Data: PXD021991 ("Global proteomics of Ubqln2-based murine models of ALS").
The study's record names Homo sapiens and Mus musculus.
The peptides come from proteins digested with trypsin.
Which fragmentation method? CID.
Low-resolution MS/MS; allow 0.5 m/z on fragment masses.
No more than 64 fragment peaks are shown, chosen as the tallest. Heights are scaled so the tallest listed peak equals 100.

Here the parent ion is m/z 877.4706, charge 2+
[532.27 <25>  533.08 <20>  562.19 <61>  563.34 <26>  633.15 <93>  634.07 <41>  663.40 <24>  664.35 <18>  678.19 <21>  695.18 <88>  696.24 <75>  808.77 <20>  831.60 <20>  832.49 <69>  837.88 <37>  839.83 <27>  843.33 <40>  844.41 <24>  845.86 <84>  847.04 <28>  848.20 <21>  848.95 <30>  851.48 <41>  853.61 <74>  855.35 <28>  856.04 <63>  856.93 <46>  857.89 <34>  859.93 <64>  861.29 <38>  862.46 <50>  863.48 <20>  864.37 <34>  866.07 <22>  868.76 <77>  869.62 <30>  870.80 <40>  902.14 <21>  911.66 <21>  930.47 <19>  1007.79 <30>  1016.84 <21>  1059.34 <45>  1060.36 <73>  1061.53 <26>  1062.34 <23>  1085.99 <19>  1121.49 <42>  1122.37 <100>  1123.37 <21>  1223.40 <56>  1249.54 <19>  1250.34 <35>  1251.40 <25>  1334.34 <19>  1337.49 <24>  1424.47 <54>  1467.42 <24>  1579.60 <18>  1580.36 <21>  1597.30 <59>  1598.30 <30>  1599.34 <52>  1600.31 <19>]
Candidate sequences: {"(tmt)-TSSGAPISEYPFIR": "99%"}
Precursor error: +1.0 ppm; Bonds covered: 8 of 13; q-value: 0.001; Order taken from the database: T1-S3, P6-I7, P11-I13
What each peak is:
532.27 y4
695.18 y5 +Y
1121.49 y9
1249.54 y11 +GA
562.19 b4
633.15 b5 +A
843.33 b7 +PI
930.47 b8 +S
1059.34 b9 +E
1579.60 b13
678.19 y5-NH3
563.34 b4 M+1
634.07 b5 M+1
844.41 b7 M+1